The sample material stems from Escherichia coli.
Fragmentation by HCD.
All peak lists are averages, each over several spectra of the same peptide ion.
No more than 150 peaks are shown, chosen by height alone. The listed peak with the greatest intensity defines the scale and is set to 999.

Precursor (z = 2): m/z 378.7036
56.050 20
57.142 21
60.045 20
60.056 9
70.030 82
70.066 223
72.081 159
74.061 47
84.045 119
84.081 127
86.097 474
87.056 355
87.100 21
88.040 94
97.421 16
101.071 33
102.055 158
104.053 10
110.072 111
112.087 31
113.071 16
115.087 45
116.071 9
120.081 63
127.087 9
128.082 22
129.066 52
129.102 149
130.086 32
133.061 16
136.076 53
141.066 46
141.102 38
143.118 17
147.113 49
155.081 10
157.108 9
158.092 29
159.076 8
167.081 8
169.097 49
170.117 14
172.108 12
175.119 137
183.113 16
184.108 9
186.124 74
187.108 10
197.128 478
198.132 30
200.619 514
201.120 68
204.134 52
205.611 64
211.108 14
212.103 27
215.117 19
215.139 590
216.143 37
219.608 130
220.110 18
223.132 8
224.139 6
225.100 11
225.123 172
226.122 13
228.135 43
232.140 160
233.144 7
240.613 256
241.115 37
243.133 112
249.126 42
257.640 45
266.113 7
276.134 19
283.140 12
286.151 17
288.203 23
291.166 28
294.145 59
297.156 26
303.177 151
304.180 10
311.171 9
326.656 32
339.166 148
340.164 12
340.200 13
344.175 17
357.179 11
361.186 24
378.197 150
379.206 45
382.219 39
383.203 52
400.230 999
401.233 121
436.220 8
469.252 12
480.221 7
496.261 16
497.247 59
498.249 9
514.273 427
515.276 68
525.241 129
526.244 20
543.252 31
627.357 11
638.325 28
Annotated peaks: 175.12 is y1 +R, 232.14 is y2 +G, 303.18 is y3 +A, 400.23 is y4 +P, 200.62 is y4 2+, 514.27 is y5 +N, 257.64 is y5 2+, 627.36 is y6 +L, 243.13 is b2 +EL, 357.18 is b3 +N, 157.11 is y1-H2O, 158.09 is y1-NH3, 215.12 is y2-NH3, 286.15 is y3-NH3, 382.22 is y4-H2O, 383.20 is y4-NH3, 497.25 is y5-NH3, 249.13 is y5-NH3 2+, 225.12 is b2-H2O, 339.17 is b3-H2O, 436.22 is b4-H2O, 102.06 is a1, 215.14 is a2, 101.07 is int. AG-CO, 129.07 is int. AG, 141.10 is int. PA-CO, 169.10 is int. PA, 184.11 is int. NP-CO, 212.10 is int. NP, 226.12 is int. PAG, 228.14 is int. LN, 283.14 is int. NPA, 340.16 is int. NPAG, 70.07 is immonium P, 84.05 is immonium E-H2O, 86.10 is immonium L/I, 87.06 is immonium N, 112.09 is immonium R-NH3, 87.10 is immonium L/I 13C, 201.12 is y4 2+ 13C, 216.14 is a2 13C, 233.14 is y2 13C, 304.18 is y3 13C, 401.23 is y4 13C, 498.25 is y5-NH3 13C, 515.28 is y5 13C
Peptide: ELNPAGR
Posterior probability: 0.99
Chemical formula: C31H53N11O11
Matched intensity: 64%
Bond coverage: 6 of 6
From protein: Formyltetrahydrofolate deformylase (purU, P37051)
Species: Escherichia coli
Residues whose order the peaks leave open: none